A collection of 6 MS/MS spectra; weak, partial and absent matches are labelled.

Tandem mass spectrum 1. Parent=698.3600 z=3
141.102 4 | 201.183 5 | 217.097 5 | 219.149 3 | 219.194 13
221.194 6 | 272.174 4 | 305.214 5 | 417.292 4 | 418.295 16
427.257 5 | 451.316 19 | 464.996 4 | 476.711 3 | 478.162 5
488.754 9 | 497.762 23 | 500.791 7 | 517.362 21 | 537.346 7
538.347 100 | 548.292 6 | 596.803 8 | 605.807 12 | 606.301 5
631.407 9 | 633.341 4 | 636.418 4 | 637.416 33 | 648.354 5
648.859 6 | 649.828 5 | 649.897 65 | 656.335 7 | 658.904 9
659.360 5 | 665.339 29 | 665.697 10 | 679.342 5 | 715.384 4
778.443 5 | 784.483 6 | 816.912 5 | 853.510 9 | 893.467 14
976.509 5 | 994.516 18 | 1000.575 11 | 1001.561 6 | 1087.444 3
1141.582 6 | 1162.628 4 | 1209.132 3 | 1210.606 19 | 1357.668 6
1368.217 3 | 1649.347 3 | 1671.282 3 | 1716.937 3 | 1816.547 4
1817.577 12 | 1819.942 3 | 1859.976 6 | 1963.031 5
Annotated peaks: -
Best match: no peptide assigned

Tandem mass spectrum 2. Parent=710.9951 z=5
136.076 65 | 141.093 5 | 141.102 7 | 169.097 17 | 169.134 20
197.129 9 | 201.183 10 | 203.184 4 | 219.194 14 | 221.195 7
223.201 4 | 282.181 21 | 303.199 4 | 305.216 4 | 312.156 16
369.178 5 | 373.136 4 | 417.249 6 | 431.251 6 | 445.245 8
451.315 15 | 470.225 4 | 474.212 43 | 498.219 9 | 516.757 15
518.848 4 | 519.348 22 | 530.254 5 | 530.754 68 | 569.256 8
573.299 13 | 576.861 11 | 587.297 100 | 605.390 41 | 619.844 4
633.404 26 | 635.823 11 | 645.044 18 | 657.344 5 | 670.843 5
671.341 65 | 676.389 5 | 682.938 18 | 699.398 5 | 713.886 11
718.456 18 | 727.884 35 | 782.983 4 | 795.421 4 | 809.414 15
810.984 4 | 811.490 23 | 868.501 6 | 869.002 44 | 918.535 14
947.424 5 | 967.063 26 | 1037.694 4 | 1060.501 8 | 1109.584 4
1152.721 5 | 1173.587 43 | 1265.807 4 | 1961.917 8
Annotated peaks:
- 451.315: y1 +K[iTRAQ8plex]
- 605.390: y3 +PG
- 303.199: y3^2+
- 1037.694: y4 +K[iTRAQ8plex]
- 519.348: y4^2+
- 1152.721: y5 +D
- 576.861: y5^2+
- 1265.807: y6 +I
- 633.404: y6^2+
- 682.938: y7^2+ +V
- 718.456: y8^2+ +A
- 782.983: y9^2+ +E
- 811.490: y10^2+ +G
- 869.002: y11^2+ +D
- 918.535: y12^2+ +V
- 967.063: y13^2+ +P
- 645.044: y13^3+
- 699.398: y14^3+ +Y
- 947.424: b6
- 474.212: b6^2+
- 1060.501: b7 +I
- 530.754: b7^2+
- 1173.587: b8 +I
- 587.297: b8^2+
- 635.823: b9^2+ +P
- 671.341: b10^2+ +A
- 727.884: b11^2+ +L
- 809.414: b12^2+ +Y
- 1109.584: b8-64
- 141.102: int. PA-28
- 169.097: int. PA
- 169.134: int. PV-28
- 197.129: int. PV
- 282.181: int. IPA
- 312.156: int. PVD
- 369.178: int. PVDG
- 373.136: int. DGEA
- 445.245: int. PALY
- 498.219: int. PVDGE
- 569.256: int. PVDGEA
- 136.076: immonium Y
- 305.216: tag ion
Best match: [iTRAQ8plex]-GEM[Oxidation]GHDIIPALYPVDGEAVIDK[iTRAQ8plex]PGK[iTRAQ8plex] selected as M+1
Conf.: 99%
Formula: C138[13C]21H257N38[15N]3O47S; Cleavages seen: 18 of 24

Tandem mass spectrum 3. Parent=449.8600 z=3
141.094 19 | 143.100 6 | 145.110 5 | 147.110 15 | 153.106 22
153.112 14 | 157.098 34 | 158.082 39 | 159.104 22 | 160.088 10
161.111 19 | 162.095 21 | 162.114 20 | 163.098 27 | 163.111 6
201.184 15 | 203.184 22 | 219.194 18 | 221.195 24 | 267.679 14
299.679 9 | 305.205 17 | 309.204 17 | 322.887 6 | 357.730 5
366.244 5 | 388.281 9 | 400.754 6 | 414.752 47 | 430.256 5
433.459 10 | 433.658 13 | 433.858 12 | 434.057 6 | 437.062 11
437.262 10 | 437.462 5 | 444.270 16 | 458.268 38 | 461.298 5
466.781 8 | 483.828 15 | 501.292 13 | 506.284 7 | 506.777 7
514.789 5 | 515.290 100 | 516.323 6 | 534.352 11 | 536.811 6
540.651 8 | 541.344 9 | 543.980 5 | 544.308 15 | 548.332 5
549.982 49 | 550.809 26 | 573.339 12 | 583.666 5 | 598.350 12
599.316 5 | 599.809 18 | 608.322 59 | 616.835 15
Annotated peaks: -
Best match: unidentified

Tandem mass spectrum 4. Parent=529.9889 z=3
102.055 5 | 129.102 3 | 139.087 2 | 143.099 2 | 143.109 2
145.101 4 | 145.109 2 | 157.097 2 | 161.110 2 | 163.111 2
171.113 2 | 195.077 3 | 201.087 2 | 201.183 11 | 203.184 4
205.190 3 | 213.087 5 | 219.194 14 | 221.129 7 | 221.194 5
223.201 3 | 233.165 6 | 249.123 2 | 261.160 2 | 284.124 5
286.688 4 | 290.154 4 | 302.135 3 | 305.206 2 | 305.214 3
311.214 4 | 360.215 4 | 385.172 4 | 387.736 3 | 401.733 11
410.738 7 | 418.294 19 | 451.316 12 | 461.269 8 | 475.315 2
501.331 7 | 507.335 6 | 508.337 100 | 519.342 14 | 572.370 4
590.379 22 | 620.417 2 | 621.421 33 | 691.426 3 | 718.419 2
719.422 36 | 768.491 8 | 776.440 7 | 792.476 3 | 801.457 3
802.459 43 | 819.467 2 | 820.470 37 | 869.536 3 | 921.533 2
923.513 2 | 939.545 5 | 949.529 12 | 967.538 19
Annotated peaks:
- 451.316: y1 +K[iTRAQ8plex]
- 508.337: y2 +G
- 621.421: y3 +L
- 311.214: y3^2+
- 768.491: y4 +F
- 869.536: y5 +T
- 418.294: b1 +[iTRAQ8plex]-L
- 519.342: b2 +T
- 590.379: b3 +A
- 719.422: b4 +E
- 820.470: b5 +T
- 967.538: b6 +F
- 501.331: b2-18
- 572.370: b3-18
- 802.459: b5-18
- 949.529: b6-18
- 691.426: a4
- 792.476: a5
- 939.545: a6
- 171.113: int. LG
- 201.087: int. AE
- 221.129: int. TF-28
- 233.165: int. FL-28
- 249.123: int. TF
- 261.160: int. FL
- 284.124: int. TAE-18
- 302.135: int. TAE
- 102.055: immonium E
- 305.214: tag ion
Best match: [iTRAQ8plex]-LTAETFLGK[iTRAQ8plex]
Conf.: 99%
Formula: C59[13C]14H122N16[15N]2O20; Mass error: -2.8 ppm; Cleavages seen: 8 of 8

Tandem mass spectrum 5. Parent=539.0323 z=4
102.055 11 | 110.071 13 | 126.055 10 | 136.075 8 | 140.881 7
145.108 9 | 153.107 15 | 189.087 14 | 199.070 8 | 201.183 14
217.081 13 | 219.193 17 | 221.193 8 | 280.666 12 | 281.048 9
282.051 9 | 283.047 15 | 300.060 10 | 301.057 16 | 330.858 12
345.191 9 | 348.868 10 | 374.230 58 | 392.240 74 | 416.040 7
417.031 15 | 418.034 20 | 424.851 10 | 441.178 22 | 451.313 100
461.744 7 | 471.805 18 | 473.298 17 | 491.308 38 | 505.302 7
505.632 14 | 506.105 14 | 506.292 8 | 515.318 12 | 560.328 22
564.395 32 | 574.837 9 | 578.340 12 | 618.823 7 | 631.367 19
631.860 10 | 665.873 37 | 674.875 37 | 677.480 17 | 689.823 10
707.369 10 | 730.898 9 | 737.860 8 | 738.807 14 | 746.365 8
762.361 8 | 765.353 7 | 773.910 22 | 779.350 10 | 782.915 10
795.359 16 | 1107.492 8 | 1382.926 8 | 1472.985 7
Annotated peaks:
- 451.313: y1 +K[iTRAQ8plex]
- 564.395: y2 +I
- 677.480: y3 +L
- 471.805: y5^2+ +HQ
- 515.318: y6^2+ +S
- 392.240: b1 +[iTRAQ8plex]-S
- 491.308: b2 +V
- 578.340: b3 +S
- 707.369: b4 +E
- 738.807: b10^2+
- 795.359: b11^2+ +L
- 674.875: y9-98^2+
- 782.915: y11-98^2+
- 473.298: b2-18
- 560.328: b3-18
- 689.823: b10-98^2+
- 746.365: b11-98^2+
- 189.087: int. SE-28
- 199.070: int. SE-18
- 217.081: int. SE
- 102.055: immonium E
- 110.071: immonium H
- 136.075: immonium Y
Best match: [iTRAQ8plex]-SVSESS[Phospho]YSHQLIK[iTRAQ8plex]
Conf.: 60%
Alternatives: [iTRAQ8plex]-SVSES[Phospho]SYSHQLIK[iTRAQ8plex], 25%; [iTRAQ8plex]-SVSESSYS[Phospho]HQLIK[iTRAQ8plex], 10%
The doubt is over which residue is modified.

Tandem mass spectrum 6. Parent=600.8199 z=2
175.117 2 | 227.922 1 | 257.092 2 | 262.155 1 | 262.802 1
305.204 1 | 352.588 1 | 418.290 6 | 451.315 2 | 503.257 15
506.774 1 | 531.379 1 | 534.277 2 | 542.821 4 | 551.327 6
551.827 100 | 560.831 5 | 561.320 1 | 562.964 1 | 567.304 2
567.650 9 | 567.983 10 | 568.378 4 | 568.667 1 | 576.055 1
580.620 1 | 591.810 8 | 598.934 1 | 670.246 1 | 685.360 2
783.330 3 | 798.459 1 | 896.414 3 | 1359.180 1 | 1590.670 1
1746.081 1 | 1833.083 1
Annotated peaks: -
Best match: no confident match

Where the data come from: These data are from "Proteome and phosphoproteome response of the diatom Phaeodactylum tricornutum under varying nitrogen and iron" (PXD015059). The sample derives from Phaeodactylum tricornutum. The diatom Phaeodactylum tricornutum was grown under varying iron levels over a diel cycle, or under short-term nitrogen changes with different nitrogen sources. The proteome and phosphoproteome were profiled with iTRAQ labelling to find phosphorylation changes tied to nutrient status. Instrument used: LTQ Orbitrap Velos.